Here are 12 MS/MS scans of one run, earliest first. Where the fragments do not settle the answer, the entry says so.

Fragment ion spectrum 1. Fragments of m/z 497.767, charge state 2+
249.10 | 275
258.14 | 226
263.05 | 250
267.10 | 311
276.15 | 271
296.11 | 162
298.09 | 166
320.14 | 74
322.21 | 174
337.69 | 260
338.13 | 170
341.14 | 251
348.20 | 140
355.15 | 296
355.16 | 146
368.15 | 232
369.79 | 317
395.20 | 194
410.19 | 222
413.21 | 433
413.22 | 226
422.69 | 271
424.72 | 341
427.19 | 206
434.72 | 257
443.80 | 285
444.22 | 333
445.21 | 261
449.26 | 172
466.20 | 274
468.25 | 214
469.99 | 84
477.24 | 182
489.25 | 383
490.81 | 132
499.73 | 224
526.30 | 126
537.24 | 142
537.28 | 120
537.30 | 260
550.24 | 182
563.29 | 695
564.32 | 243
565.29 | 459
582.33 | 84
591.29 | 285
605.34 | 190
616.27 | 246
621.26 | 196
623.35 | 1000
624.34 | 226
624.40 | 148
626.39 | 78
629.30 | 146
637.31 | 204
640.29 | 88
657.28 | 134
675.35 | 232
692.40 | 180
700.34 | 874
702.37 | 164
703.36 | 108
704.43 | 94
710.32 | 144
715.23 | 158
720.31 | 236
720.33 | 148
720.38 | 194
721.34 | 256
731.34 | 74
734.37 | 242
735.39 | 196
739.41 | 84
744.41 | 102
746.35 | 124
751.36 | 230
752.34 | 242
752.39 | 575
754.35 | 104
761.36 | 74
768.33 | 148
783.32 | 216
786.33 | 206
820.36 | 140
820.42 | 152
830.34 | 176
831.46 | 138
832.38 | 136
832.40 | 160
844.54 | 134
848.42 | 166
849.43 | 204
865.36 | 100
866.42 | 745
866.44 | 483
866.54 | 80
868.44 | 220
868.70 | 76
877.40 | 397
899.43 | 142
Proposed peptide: KNEPLHEK
Match confidence: 99%
Precursor neutral mass: 993.519 Da
Assignments: 258.14 [y2-H2O], 276.15 [y2], 355.16 [b3-NH3], 395.20 [y3-H2O], 413.21 [y3], 424.72 [b7++], 489.25 [prec-NH3++], 526.30 [y4], 564.32 [b5-H2O], 565.29 [b5-NH3], 582.33 [b5], 605.34 [y5-H2O], 623.35 [y5], 734.37 [y6-H2O], 752.39 [y6], 848.42 [b7], 866.44 [y7]

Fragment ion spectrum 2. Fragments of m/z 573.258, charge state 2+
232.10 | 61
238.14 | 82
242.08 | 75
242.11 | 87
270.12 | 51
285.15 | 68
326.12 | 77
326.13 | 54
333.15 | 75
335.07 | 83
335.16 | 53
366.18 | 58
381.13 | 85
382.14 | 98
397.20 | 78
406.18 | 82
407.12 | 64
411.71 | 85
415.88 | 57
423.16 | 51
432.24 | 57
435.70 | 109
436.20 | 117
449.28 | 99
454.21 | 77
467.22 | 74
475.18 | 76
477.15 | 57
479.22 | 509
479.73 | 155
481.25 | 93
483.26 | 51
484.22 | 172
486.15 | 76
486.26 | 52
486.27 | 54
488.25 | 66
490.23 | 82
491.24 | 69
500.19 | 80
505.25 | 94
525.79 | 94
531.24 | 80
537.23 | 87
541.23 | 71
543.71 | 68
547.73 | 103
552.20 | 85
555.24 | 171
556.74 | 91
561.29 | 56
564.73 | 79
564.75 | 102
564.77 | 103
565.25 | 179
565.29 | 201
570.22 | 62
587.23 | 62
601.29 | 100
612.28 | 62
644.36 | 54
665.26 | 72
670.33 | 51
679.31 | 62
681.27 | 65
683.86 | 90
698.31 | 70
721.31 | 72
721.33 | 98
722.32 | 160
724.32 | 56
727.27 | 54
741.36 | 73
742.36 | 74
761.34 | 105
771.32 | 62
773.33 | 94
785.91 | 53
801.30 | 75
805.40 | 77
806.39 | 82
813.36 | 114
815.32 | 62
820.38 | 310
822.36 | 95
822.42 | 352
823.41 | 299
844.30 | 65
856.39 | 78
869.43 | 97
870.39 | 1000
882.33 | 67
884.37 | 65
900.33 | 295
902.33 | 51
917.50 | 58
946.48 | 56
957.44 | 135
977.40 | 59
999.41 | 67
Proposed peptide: GMHVC[Carbamidomethyl]EDAVK
Match confidence: 99%
Precursor neutral mass: 1144.501 Da
Assignments: 326.13 [b3], 432.24 [y4], 479.22 [y8++], 561.29 [y5], 564.75 [prec-NH3++], 721.33 [y6], 820.38 [y7], 882.33 [b8-H2O], 900.33 [b8], 957.44 [y8], 999.41 [b9]

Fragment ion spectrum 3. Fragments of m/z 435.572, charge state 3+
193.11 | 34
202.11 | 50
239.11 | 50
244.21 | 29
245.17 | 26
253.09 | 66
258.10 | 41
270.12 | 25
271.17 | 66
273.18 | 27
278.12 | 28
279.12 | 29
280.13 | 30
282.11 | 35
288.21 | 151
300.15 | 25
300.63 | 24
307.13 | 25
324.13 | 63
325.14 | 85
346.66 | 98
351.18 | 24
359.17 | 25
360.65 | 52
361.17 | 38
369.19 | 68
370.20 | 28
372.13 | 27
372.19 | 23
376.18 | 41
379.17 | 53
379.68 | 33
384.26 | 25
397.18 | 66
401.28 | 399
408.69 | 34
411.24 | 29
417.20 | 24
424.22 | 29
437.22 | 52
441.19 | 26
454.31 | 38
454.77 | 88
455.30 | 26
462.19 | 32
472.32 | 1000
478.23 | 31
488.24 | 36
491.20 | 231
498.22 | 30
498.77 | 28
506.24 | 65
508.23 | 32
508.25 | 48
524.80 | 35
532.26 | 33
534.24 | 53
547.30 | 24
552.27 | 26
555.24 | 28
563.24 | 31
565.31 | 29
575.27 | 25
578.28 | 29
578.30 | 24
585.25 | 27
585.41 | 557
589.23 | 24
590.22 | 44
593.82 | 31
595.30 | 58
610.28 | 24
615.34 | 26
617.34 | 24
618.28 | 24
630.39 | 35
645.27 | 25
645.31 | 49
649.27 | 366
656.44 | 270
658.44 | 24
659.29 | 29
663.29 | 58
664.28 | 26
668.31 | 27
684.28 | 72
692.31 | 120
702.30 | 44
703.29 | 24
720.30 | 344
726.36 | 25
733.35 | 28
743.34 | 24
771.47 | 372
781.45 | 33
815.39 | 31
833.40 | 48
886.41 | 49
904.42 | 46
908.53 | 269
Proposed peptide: GTTHHDALAILR
Match confidence: 99%
Precursor neutral mass: 1303.694 Da
Assignments: 239.11 [int(TH)], 253.09 [int(HD)], 271.17 [y2-NH3], 288.21 [y2], 300.15 [int(DAL)], 324.13 [int(HDA)], 325.14 [b6++], 360.65 [b7++], 369.19 [a4], 379.17 [b4-H2O], 384.26 [y3-NH3], 397.18 [b4], 401.28 [y3], 417.20 [b8++], 437.22 [int(HDAL)], 454.77 [y8++], 455.30 [y4-NH3], 472.32 [y4], 491.20 [int(THHD)], 506.24 [a5], 534.24 [b5], 565.31 [y10-NH3++], 585.41 [y5], 615.34 [y11-H2O++], 649.27 [b6], 656.44 [y6], 692.31 [a7], 702.30 [b7-H2O], 720.30 [b7], 771.47 [y7], 815.39 [b8-H2O], 833.40 [b8], 886.41 [b9-H2O], 904.42 [b9], 908.53 [y8]

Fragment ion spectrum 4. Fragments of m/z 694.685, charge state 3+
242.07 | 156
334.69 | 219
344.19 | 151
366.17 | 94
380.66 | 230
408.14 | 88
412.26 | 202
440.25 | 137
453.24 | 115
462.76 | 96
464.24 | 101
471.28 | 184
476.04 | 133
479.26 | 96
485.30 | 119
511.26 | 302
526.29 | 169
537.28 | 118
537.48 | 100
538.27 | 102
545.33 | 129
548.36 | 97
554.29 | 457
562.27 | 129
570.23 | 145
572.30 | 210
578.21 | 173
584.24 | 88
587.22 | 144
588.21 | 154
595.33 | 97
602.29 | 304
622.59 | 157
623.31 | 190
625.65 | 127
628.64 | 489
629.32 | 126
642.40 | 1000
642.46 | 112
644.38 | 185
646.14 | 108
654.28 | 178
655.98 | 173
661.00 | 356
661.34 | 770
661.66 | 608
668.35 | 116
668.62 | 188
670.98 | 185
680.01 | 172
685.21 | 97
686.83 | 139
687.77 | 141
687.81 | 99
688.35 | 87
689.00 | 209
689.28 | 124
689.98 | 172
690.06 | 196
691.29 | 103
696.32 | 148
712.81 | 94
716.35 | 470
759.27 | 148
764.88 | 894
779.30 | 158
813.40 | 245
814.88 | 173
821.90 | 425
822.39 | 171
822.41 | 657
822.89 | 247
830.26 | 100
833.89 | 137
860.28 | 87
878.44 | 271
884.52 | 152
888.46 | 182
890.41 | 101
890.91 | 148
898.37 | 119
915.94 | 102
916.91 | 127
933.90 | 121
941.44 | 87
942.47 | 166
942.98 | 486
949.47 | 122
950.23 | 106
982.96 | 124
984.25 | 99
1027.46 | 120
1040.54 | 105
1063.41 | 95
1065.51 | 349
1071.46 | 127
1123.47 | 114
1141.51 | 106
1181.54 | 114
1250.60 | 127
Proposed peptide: TPQLNPC[Carbamidomethyl]QSDGNKPTVGIR
Match confidence: 99%
Precursor neutral mass: 2081.033 Da
Assignments: 412.26 [a4], 440.25 [b4], 453.24 [int(PQLN)], 462.76 [y9-NH3++], 471.28 [y9++], 545.33 [y5], 554.29 [b5], 572.30 [y11++], 642.40 [y6], 689.00 [prec-NH3+++], 716.35 [y13++], 764.88 [y14++], 813.40 [y15-NH3++], 821.90 [y15++], 822.41 [y15++ M+1], 878.44 [y16++], 884.52 [y8], 942.47 [y17++], 1123.47 [b10-H2O], 1141.51 [b10]

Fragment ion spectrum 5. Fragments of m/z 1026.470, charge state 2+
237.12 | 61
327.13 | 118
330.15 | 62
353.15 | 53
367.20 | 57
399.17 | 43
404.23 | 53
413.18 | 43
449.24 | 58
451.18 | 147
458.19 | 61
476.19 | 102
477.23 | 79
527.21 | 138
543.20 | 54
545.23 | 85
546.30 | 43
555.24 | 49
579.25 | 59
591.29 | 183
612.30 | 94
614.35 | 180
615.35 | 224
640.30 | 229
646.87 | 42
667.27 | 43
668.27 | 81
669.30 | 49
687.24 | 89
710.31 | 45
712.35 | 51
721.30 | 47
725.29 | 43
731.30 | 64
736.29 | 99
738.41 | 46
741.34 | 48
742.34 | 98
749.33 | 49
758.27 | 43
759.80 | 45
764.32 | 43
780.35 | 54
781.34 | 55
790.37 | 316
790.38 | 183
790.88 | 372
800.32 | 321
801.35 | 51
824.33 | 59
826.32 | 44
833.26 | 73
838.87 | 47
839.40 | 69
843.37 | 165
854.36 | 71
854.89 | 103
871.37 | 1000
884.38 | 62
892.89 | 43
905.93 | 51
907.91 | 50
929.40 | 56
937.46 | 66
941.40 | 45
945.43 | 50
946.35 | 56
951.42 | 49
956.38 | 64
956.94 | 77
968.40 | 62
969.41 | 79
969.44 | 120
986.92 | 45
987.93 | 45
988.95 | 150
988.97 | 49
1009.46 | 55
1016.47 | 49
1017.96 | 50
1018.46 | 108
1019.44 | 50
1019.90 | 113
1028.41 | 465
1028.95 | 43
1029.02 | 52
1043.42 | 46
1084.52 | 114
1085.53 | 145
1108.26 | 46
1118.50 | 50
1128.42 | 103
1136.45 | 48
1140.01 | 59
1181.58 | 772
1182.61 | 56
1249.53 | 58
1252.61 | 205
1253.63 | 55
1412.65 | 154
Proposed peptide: YYAELC[Carbamidomethyl]APPGNSDPEQLK
Match confidence: 90%
Precursor neutral mass: 2050.925 Da
Assignments: 327.13 [b2], 527.21 [b4], 591.29 [y11++], 612.30 [a5], 614.35 [y5], 640.30 [b5], 712.35 [y6-NH3], 800.32 [b6], 843.37 [a7], 854.89 [y16-NH3++], 871.37 [b7], 1017.96 [prec-NH3++], 1018.46 [prec-NH3++ M+1], 1084.52 [y10], 1085.53 [y10 M+1], 1181.58 [y11], 1252.61 [y12], 1412.65 [y13]

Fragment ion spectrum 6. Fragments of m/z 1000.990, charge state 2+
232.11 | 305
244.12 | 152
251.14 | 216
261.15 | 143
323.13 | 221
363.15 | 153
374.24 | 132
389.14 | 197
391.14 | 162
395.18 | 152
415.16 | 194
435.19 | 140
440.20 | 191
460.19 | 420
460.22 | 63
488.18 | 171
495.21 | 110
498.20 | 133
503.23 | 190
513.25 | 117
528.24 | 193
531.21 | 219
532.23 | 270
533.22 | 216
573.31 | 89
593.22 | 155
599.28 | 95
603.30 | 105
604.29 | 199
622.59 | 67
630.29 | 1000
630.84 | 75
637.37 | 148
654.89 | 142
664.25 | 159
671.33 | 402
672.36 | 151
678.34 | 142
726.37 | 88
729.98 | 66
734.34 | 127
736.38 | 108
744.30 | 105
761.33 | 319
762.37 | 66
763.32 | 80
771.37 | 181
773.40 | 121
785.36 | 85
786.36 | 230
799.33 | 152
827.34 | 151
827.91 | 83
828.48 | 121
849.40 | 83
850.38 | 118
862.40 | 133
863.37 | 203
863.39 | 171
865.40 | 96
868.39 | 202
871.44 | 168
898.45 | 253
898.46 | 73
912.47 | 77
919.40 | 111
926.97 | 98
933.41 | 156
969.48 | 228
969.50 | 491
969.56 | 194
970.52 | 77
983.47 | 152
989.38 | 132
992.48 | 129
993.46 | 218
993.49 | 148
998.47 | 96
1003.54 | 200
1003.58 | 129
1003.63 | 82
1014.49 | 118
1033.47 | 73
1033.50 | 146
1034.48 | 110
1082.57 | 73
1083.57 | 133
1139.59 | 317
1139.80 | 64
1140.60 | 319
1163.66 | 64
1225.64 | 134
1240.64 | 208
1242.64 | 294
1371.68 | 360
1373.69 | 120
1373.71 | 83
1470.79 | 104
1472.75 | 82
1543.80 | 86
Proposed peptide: C[Carbamidomethyl]VEAAVMTGLALNC[Carbamidomethyl]HINK
Match confidence: 99%
Precursor neutral mass: 1999.965 Da
Assignments: 232.11 [a2], 244.12 [y2-NH3], 261.15 [y2], 374.24 [y3], 389.14 [b3], 460.19 [b4], 503.23 [a5], 531.21 [b5], 630.29 [b6], 671.33 [y5], 761.33 [b7], 785.36 [y6], 862.40 [b16-NH3++], 871.44 [y16++], 898.46 [y7], 912.47 [y17-NH3++], 919.40 [b9], 969.50 [y8], 992.48 [prec-NH3++], 1014.49 [b10-H2O], 1082.57 [y9], 1139.59 [y10], 1240.64 [y11], 1371.68 [y12]

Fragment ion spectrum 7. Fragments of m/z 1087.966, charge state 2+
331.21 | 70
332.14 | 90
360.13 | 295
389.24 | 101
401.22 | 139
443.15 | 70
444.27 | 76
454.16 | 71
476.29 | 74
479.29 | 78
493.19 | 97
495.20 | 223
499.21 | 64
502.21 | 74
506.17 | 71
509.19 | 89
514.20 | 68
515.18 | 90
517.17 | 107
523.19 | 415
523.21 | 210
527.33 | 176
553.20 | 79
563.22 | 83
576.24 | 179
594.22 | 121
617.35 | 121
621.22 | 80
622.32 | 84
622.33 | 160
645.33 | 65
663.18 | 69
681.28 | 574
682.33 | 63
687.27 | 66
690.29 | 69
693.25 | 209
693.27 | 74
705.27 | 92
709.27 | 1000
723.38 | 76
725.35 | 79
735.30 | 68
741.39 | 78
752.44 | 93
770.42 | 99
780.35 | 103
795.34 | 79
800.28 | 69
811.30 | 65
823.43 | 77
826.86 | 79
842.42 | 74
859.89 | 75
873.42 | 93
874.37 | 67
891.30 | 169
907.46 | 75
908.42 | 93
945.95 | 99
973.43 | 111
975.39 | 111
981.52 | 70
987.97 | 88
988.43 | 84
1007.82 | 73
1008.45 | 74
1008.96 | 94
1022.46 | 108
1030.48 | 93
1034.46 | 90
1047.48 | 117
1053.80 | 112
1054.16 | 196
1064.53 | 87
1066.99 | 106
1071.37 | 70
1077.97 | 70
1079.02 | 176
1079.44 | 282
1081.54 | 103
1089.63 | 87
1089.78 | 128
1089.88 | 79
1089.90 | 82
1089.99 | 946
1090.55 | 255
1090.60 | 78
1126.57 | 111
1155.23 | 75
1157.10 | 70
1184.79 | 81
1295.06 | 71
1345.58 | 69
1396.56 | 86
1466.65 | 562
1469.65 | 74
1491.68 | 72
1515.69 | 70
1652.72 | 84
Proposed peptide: C[Carbamidomethyl]AQYWPDQGC[Carbamidomethyl]WTYGNIR
Match confidence: 90%
Precursor neutral mass: 2173.917 Da
Assignments: 332.14 [a3], 360.13 [b3], 506.17 [b4-NH3], 523.19 [b4], 622.33 [y5], 681.28 [a5], 709.27 [b5], 723.38 [y6], 826.86 [y13++], 1079.44 [prec-NH3++], 1466.65 [y12], 1652.72 [y13]

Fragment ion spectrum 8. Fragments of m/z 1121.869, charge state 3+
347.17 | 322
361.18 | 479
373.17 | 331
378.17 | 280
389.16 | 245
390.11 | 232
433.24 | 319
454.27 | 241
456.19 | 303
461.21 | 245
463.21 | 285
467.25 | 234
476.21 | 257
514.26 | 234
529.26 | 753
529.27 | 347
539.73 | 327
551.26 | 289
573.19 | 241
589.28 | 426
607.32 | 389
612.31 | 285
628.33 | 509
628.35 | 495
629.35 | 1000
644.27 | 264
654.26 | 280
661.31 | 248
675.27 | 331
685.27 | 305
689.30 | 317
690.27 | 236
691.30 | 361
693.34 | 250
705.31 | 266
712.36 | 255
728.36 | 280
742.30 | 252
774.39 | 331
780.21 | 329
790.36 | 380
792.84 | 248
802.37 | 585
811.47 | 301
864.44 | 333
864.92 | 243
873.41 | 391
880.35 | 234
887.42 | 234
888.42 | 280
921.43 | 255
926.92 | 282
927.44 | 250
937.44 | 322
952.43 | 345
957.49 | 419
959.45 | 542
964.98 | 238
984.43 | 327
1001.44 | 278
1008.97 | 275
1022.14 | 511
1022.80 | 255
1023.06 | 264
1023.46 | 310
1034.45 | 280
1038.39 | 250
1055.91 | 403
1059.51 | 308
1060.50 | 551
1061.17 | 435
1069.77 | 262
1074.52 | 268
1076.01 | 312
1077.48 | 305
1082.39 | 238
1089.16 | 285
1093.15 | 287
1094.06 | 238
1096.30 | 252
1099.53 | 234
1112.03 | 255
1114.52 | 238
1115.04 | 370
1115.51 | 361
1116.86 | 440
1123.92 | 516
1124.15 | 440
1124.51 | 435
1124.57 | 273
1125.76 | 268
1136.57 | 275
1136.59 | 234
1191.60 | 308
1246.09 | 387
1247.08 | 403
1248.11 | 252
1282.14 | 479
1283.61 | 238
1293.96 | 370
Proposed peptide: VSLNDC[Carbamidomethyl]LAC[Carbamidomethyl]SGC[Carbamidomethyl]ITSAETVLITQQSHEELK
Match confidence: 60%
Could also be: other 40%
Precursor neutral mass: 3362.585 Da
Assignments: 529.26 [b5], 689.30 [b6], 802.37 [b7], 873.41 [b8], 957.49 [y17++], 1094.06 [y19++], 1099.53 [y9], 1246.09 [y22++]

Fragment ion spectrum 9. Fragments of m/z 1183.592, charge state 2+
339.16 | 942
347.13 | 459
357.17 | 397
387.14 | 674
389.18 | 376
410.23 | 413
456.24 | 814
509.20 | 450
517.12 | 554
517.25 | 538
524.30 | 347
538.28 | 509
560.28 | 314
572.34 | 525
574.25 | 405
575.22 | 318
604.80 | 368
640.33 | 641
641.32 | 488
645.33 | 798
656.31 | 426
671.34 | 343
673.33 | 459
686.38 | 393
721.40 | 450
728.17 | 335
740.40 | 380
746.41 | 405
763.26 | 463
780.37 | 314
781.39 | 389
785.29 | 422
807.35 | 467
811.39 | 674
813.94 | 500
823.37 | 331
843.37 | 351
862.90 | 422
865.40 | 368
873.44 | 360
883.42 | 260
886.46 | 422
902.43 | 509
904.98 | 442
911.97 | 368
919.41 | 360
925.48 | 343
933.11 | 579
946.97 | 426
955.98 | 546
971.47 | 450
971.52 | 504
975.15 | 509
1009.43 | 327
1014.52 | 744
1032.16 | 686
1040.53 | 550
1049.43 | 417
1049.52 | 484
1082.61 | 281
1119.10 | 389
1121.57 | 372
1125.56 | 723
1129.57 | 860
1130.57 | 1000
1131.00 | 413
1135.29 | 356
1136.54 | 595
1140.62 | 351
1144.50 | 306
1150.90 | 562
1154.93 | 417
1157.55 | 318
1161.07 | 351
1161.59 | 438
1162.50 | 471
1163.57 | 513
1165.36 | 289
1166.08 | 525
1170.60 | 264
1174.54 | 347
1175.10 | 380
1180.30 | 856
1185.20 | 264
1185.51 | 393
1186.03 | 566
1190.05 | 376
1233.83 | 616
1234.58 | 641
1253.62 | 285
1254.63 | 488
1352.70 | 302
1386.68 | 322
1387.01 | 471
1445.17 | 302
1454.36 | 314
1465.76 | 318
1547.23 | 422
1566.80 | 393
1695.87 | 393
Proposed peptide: EQVVSEQTLVQSNIC[Carbamidomethyl]LYIDK
Match confidence: 85%
Could also be: other 15%
Precursor neutral mass: 2365.169 Da
Assignments: 339.16 [b3-H2O], 357.17 [b3], 456.24 [b4], 538.28 [y4], 811.39 [y6], 883.42 [b8-H2O], 946.97 [y16-H2O++], 955.98 [y16++], 1014.52 [b9], 1125.56 [y9], 1175.10 [prec-NH3++], 1253.62 [y10], 1352.70 [y11], 1465.76 [y12], 1566.80 [y13]

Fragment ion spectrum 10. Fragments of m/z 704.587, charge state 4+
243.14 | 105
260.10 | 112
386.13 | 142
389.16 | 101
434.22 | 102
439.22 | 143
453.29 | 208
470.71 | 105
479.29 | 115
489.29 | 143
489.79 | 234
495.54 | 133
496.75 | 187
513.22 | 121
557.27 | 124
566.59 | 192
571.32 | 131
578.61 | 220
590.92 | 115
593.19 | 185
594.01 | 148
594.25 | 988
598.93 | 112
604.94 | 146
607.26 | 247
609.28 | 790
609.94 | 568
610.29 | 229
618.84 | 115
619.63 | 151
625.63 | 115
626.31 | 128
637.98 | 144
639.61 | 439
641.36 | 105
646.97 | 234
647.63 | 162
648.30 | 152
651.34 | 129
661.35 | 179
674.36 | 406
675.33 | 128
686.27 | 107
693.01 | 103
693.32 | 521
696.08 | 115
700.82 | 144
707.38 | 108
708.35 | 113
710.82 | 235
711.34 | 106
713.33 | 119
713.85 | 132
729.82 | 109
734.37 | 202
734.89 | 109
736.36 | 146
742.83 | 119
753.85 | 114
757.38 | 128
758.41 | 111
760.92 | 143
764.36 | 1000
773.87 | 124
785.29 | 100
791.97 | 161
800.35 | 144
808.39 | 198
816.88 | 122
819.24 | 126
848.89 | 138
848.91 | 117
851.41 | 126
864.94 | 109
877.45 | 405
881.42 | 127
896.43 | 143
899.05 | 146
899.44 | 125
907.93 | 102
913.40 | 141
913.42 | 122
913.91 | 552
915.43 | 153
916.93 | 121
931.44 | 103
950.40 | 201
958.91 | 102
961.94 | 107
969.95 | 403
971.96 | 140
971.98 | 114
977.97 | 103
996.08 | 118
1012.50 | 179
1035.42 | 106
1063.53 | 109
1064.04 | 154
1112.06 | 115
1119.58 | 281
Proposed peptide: M[Oxidation]DENSPLMYHIHLVELLAVC[Carbamidomethyl]TEGK
Match confidence: 75%
Could also be: MDENSPLM[Oxidation]YHIHLVELLAVC[Carbamidomethyl]TEGK 15%
Precursor neutral mass: 2814.319 Da
Assignments for the first candidate: 434.22 [y4], 439.22 [y8++], 495.54 [b12+++], 593.19 [b5], 594.25 [y5], 609.28 [b15+++], 646.97 [b16+++], 693.32 [y6], 708.35 [b18+++], 734.89 [y13++], 742.83 [b12++], 764.36 [y7], 848.89 [b14++], 877.45 [y8], 913.42 [b15++], 969.95 [b16++], 1119.58 [y10]

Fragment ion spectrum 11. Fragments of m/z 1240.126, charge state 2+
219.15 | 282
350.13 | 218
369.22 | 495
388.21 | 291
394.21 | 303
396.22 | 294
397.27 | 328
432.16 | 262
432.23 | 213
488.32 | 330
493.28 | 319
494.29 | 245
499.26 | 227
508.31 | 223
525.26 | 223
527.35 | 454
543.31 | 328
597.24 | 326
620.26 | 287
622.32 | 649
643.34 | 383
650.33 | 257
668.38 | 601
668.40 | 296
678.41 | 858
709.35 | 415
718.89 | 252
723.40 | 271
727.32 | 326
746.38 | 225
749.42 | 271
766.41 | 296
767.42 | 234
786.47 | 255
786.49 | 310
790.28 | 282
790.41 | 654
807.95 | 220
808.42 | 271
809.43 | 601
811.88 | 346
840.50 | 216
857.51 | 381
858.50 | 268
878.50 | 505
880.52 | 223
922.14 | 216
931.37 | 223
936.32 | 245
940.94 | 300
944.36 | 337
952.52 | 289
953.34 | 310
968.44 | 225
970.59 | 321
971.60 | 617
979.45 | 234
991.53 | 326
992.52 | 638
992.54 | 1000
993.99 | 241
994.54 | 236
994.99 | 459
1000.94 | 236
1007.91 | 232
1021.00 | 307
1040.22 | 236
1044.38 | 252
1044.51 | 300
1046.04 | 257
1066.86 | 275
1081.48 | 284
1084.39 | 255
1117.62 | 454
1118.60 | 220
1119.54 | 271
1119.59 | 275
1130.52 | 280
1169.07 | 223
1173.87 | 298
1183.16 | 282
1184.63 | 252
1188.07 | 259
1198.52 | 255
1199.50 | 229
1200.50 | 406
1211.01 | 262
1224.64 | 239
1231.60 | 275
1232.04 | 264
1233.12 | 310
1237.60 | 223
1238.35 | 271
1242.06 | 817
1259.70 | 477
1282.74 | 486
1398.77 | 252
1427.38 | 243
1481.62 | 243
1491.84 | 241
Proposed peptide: VFFVESVC[Carbamidomethyl]DDPDVIAANILEVK
Match confidence: 90%
Precursor neutral mass: 2478.237 Da
Assignments: 219.15 [a2], 394.21 [b3], 493.28 [b4], 622.32 [b5], 709.35 [b6], 786.47 [y7], 790.41 [b7-H2O], 808.42 [b7], 857.51 [y8], 968.44 [b8], 970.59 [y9], 993.99 [y18++], 1198.52 [b10], 1231.60 [prec-NH3++]

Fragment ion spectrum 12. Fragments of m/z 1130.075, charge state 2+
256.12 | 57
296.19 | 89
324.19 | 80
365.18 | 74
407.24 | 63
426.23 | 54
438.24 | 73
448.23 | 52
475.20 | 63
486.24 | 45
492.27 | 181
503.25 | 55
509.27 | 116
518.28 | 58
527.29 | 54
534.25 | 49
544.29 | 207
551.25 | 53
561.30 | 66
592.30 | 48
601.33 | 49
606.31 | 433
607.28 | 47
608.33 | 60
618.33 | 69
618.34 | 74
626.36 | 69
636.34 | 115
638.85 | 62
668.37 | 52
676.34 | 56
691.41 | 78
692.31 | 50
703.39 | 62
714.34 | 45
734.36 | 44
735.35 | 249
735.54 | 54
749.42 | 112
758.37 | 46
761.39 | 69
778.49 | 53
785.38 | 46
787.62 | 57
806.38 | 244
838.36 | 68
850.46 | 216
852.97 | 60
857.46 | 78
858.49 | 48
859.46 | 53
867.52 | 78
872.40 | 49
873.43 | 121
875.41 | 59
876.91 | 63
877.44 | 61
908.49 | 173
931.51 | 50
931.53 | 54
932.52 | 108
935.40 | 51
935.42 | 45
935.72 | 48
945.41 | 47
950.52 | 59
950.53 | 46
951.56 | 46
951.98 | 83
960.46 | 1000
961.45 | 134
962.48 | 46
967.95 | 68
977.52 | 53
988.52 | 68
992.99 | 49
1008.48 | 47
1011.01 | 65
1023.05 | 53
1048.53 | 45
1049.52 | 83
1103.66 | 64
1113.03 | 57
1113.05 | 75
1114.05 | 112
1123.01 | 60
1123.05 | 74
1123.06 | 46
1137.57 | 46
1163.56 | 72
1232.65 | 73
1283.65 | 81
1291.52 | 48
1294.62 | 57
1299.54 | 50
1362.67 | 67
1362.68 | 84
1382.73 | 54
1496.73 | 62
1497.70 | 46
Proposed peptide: [Gln->pyro-Glu]-QLVPASGLTVM[Oxidation]DLEAEGTC[Carbamidomethyl]LR
Match confidence: 90%
Precursor neutral mass: 2258.135 Da
Assignments: 296.19 [a3], 324.19 [b3], 448.23 [y3], 492.27 [b5], 561.30 [b6-H2O], 606.31 [y5], 608.33 [a7], 618.33 [b7-H2O], 636.34 [b7], 735.35 [y6], 749.42 [b8], 806.38 [y7], 850.46 [b9], 875.41 [y16-H2O++], 931.53 [b10-H2O], 932.52 [b10-NH3], 935.42 [y8]
Probable second peptide in the scan: AVANETGAFFFLINGPEIMSK (2+), giving 365.18 [y3], 714.34 [b8], 761.39 [y7], 988.52 [y9], 1008.48 [b10]

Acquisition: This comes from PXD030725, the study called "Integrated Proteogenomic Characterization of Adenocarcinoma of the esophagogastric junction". Organism: Homo sapiens. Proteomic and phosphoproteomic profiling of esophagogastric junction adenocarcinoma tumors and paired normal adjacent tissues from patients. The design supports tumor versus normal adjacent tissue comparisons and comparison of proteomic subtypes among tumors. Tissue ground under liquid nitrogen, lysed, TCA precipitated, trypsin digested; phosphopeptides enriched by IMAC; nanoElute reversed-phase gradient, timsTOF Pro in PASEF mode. For digestion, trypsin was used.